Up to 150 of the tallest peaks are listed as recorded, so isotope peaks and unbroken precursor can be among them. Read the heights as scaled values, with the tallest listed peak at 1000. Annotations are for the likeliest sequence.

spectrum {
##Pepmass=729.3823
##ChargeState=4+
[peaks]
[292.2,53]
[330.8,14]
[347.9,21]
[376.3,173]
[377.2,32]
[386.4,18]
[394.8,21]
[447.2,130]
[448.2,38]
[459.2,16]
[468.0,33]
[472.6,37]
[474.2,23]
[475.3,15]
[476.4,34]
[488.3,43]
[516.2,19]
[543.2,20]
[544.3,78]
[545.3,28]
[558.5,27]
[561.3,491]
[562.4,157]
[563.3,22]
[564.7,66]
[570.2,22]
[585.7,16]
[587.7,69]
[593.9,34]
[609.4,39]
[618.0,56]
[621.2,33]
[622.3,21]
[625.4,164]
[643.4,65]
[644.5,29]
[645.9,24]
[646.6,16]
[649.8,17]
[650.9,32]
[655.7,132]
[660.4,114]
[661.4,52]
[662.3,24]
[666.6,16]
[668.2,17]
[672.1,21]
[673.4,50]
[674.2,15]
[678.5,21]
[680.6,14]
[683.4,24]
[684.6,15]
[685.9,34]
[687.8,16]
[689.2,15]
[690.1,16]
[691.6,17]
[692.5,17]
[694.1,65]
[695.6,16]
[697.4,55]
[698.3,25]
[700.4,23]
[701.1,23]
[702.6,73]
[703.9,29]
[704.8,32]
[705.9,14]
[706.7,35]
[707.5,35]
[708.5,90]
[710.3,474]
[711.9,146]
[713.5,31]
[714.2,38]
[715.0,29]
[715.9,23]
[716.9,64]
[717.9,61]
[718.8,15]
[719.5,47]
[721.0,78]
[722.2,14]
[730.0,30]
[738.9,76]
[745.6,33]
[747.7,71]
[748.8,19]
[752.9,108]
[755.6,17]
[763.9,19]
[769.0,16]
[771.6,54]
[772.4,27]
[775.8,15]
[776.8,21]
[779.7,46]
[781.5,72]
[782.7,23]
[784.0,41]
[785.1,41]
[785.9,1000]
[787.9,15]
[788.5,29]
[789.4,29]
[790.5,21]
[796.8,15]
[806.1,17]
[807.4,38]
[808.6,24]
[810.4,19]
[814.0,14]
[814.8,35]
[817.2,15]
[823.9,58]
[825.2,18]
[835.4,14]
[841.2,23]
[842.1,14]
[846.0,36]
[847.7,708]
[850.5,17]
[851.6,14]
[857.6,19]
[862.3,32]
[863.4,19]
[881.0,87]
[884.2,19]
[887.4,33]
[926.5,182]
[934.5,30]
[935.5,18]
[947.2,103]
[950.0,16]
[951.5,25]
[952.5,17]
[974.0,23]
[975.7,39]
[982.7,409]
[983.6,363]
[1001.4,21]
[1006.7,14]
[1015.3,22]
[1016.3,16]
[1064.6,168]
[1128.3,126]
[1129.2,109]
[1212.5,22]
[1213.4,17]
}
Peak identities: {"561.3": "y3", "982.7": "b13++", "376.3": "y1", "1064.6": "y7", "562.4": "y3 isotope", "447.2": "y2", "1128.3": "b15++", "660.4": "y4", "661.4": "y4 isotope", "448.2": "y2 isotope", "377.2": "y1 isotope", "788.5": "y5", "951.5": "y6", "952.5": "y6 isotope"}
Candidate: (tmt)-QEVK(tmt)SGEESEEC(cam)IYQVNAK(tmt)
Confidence: near certain, 99%
Theoretical neutral mass: 2913.4998 Da
Error: +0.1 ppm
Intensity explained: 21%
Bond coverage: 7 of 18
Organism: Saccharomyces cerevisiae
Residues whose order the peaks leave open: Q1-C12

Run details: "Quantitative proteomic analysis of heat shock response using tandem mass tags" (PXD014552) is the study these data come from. Biological source: Saccharomyces cerevisiae. The sample: run type: fraction series; method: TMT 2-plex, multinotch SPS-MS3, Orbitrap Fusion; fraction: super-fraction 9. Low-resolution MS/MS; allow 0.5 m/z on fragment masses.